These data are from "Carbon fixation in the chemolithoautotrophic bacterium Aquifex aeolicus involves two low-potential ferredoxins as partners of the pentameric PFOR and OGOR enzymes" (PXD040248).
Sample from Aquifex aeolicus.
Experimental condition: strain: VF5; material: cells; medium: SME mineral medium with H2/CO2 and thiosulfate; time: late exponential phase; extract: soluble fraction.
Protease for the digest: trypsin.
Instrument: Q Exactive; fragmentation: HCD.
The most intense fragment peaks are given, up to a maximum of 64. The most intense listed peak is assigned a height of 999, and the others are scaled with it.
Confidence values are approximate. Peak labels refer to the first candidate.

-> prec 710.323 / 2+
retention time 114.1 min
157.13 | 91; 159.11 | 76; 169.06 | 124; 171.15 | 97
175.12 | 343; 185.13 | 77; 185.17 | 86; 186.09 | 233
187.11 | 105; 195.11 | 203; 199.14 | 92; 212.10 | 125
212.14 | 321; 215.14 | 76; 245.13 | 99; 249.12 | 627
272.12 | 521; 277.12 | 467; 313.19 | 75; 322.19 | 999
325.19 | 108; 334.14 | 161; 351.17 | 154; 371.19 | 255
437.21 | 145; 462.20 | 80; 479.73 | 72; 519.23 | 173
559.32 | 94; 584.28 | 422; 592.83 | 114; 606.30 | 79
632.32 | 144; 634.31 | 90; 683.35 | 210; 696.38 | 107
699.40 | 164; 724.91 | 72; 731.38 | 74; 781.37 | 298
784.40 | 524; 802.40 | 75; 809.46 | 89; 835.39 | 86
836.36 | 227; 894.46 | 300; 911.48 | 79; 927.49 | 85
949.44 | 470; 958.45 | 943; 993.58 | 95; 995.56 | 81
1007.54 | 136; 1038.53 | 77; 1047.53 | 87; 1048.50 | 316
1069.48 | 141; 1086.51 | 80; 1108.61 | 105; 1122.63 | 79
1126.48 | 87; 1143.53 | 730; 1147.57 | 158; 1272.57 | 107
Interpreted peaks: 175.12 y1, 186.09 int. GQ, 249.12 a2, 277.12 b2, 322.19 y2, 334.14 b3, 437.21 y3, 462.20 b4, 479.73 y7²⁺, 584.28 y4, 683.35 y5, 784.40 y6, 836.36 b7, 958.45 y7, 1069.48 y8-NH3, 1086.51 y8, 1126.48 y9-NH3, 1143.53 y9, 1272.57 y10
Best candidate: FEGQC(+71.04)TVFDFR - good
PTMs: propionamide on C5
Chemical formula: C64H90N16O19S
Theoretical neutral mass: 1418.6289 Da
Cleavages seen: 10 of 10
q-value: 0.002